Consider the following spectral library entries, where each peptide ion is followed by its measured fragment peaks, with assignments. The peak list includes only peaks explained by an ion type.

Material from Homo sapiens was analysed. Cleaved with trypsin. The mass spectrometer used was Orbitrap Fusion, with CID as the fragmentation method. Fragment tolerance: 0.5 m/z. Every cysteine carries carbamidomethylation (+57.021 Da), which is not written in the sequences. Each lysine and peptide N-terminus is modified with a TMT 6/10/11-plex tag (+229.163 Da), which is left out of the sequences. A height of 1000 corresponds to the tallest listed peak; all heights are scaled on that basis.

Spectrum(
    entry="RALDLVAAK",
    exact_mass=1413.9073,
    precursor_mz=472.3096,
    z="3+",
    ms2=[
    (343.5,1000,"b4^2"),
    (359.2,23,"y1-NH3"),
    (376.3,125,"y1"),
    (377.3,14,"y1 isotope"),
    (399.8,186,"b5^2"),
    (447.3,157,"y2"),
    (448.3,30,"y2 isotope"),
    (449.4,332,"b6^2"),
    (485.0,167,"b7^2"),
    (518.4,274,"y3"),
    (519.4,45,"y3 isotope"),
    (520.5,80,"b8^2"),
    (617.4,52,"y4"),
    (618.4,13,"y4 isotope"),
    (730.4,264,"y5"),
    (731.4,69,"y5 isotope"),
    (798.4,34,"b5"),
    (799.6,12,"b5 isotope")
]
)
Chance of being right: 99%